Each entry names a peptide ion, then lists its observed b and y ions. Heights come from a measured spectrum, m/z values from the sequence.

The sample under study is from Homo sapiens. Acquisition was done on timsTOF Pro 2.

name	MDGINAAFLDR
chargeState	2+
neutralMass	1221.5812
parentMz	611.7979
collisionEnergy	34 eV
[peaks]
247.075:96[b2] 290.146:71[y2] 304.096:90[b3] 531.223:52[b5] 550.298:65[y4] 602.260:54[b6]
621.336:10[y5] 692.373:50[y6] 806.416:56[y7] 820.366:10[b8] 976.521:100[y9] 1091.548:24[y10]

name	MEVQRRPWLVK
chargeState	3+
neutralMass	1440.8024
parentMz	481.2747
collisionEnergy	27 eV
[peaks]
359.265:5[y3] 542.279:43[b8++] 545.345:35[y4] 598.821:100[b9++] 642.397:19[y5] 644.318:33[b5]
648.356:57[b10++] 655.888:43[y10++]

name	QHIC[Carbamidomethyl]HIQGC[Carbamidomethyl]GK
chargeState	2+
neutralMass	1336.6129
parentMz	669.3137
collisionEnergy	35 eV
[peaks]
266.125:92[b2] 364.165:77[y3] 379.209:70[b3] 421.186:58[y4] 549.245:90[y5] 662.329:65[y6]
676.298:41[b5] 799.388:98[y7] 959.419:63[y8] 1134.493:100[b9]

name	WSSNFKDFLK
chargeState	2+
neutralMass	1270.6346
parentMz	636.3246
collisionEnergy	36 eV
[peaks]
407.265:80[y3] 522.292:32[y4] 797.456:93[y6] 865.384:100[b7] 911.499:70[y7] 998.531:80[y8]
1012.452:51[b8] 1085.563:76[y9] 1125.536:70[b9]

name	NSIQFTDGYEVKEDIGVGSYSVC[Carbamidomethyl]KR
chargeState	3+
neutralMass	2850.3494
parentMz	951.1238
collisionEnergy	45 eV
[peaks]
303.214:43[y2] 315.166:38[b3] 443.225:49[b4] 463.245:55[y3] 478.735:100[y8++] 528.269:60[y9++]
556.779:52[y10++] 590.293:55[b5] 613.322:77[y11++] 649.345:72[y5] 799.404:27[y14++] 813.868:64[b14++]
848.938:47[y15++] 899.440:35[y7] 956.462:45[y8] 976.965:63[b18++] 1023.502:45[y18++] 1055.530:71[y9]
1081.015:79[y19++] 1112.552:23[y10] 1131.539:75[y20++] 1205.073:71[y21++] 1269.103:35[y22++] 1325.645:16[y23++]
1340.663:38[y12] 1469.705:47[y13]

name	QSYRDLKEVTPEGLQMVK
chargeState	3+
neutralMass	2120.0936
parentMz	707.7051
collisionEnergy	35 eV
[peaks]
377.222:42[y3] 501.768:98[y9++] 510.759:61[b8++] 560.293:33[b9++] 610.817:55[b10++] 650.289:24[b5]
675.386:14[y6] 736.413:26[y13++] 763.373:31[b6] 804.428:30[y7] 808.918:60[b14++] 872.947:34[b15++]
891.468:34[b7] 901.481:100[y8] 997.025:39[y17++] 1002.529:82[y9] 1020.511:6[b8] 1101.597:17[y10]
1119.579:42[b9] 1220.627:23[b10]